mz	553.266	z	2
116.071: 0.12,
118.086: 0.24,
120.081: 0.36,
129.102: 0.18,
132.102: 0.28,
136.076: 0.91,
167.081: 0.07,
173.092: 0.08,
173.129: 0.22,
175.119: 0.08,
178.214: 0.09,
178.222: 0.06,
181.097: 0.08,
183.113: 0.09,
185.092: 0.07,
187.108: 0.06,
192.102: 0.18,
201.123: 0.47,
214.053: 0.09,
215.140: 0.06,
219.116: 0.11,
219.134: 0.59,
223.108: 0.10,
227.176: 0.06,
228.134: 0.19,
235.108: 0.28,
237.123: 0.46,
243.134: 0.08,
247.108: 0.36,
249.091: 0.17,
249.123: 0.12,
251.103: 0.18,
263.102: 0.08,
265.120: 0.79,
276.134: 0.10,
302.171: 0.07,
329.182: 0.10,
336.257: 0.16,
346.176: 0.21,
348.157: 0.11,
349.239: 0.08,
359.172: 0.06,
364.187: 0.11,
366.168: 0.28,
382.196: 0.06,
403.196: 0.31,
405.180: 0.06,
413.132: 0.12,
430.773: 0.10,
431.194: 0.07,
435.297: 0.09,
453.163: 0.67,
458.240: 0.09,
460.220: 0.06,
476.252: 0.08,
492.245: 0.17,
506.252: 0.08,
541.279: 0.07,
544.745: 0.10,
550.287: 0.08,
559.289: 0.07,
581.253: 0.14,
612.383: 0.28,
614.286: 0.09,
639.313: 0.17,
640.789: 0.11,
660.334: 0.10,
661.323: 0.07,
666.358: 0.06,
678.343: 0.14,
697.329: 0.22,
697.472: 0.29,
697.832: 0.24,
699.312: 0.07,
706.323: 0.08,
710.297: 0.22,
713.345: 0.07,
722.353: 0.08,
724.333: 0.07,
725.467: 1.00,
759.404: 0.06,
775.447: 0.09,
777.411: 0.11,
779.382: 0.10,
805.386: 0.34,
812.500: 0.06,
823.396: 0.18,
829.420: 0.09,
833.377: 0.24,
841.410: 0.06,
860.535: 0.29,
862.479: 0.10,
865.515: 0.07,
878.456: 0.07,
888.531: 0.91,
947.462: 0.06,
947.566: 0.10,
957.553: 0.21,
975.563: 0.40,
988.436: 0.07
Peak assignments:
118.09: y1
366.17: y3
614.29: y5
265.12: b2
364.19: b3
492.25: b4
639.31: b5
841.41: b7
988.44: b8
201.12: y2-64
302.17: y3-64
348.16: y3-18
550.29: y5-64
678.34: y6-64
724.33: y6-18
777.41: y7-64
247.11: b2-18
346.18: b3-18
722.35: b6-18
823.40: b7-18
237.12: a2
329.18: internal-TVQ
476.25: internal-TVQF
120.08: F immonium
136.08: Y immonium
Proposed peptide: YTVQFTTM[+15.9949]V [0.99]
Formula: C50H76N10O16S; Calculated mass: 1104.5161 Da; Bond coverage: 7 of 8; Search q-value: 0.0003; Source protein: E3 ubiquitin-protein ligase HUWE1 (HUWE1, Q7Z6Z7); Residues the ladder does not order: Y1-T2

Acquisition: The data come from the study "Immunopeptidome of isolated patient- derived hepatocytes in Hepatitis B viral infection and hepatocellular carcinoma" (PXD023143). The analysed material came from Homo sapiens. Sample details: extract: HLA-I bound peptides (immunoprecipitation). Enzyme: none (no digestion step). Spectra were recorded on Orbitrap Fusion Lumos using HCD fragmentation.